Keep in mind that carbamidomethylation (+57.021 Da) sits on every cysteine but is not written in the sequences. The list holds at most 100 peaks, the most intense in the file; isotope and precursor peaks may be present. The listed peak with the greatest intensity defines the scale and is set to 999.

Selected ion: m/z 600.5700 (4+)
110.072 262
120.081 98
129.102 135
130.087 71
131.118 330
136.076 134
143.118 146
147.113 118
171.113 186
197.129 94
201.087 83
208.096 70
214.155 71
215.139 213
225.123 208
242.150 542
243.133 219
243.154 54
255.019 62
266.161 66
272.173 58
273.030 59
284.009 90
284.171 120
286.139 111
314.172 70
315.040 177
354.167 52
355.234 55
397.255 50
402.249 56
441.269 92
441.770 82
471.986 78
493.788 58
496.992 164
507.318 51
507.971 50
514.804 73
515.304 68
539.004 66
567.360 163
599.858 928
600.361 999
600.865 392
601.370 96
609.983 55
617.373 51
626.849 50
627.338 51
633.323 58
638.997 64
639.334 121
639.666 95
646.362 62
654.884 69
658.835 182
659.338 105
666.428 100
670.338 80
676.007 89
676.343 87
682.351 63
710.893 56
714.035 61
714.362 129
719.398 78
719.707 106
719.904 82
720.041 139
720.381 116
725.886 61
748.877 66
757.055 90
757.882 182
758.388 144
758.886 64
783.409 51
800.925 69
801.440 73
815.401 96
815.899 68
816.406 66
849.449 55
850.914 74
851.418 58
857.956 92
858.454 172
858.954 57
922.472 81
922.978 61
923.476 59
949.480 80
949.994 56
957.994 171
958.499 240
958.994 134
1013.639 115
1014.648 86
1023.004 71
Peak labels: 147.113 -> y1+, 284.171 -> y2+, 397.255 -> y3+, 567.360 -> y5+, 666.428 -> y6+, 402.249 -> y7++, 1013.639 -> y9+, 507.318 -> y9++, 654.884 -> y12++, 719.398 -> y13++, 800.925 -> y14++, 857.956 -> y15++, 922.472 -> y16++, 957.994 -> y17++, 638.997 -> y17+++, 719.707 -> y19+++, 242.150 -> b2+, 355.234 -> b3+, 129.102 -> y1-H2O+, 130.087 -> y1-NH3+, 266.161 -> y2-H2O+, 617.373 -> y11-H2O++, 646.362 -> y12-NH3++, 710.893 -> y13-NH3++, 849.449 -> y15-NH3++, 949.480 -> y17-NH3++, 225.123 -> b2-NH3+, 214.155 -> a2+, 314.172 -> internal LEA, 110.072 -> immonium H, 136.076 -> immonium Y, 243.154 -> b2+ isotope, 639.334 -> y17+++ isotope, 639.666 -> y17+++ 2nd isotope, 719.904 -> y13++ isotope, 720.041 -> y19+++ isotope, 720.381 -> y19+++ 2nd isotope, 858.454 -> y15++ isotope, 858.954 -> y15++ 2nd isotope, 922.978 -> y16++ isotope, 923.476 -> y16++ 2nd isotope, 958.499 -> y17++ isotope, 958.994 -> y17++ 2nd isotope, 1014.648 -> y9+ isotope
Best match: LQLEAENYEGHTPLHVAVIHK selected as M+1 (confidence 0.90)
Mods: none
Molecular formula: C108H168N30O32
Theoretical neutral mass: 2397.2441 Da
Explained intensity: 39%
Bond coverage: 15 of 20
Species: Homo sapiens
Order not fixed by the main ion series: L1-Q2, G10-T12, P13-L14, A17-V18

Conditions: Biological source: Homo sapiens. Protease for the digest: trypsin. These are HCD spectra.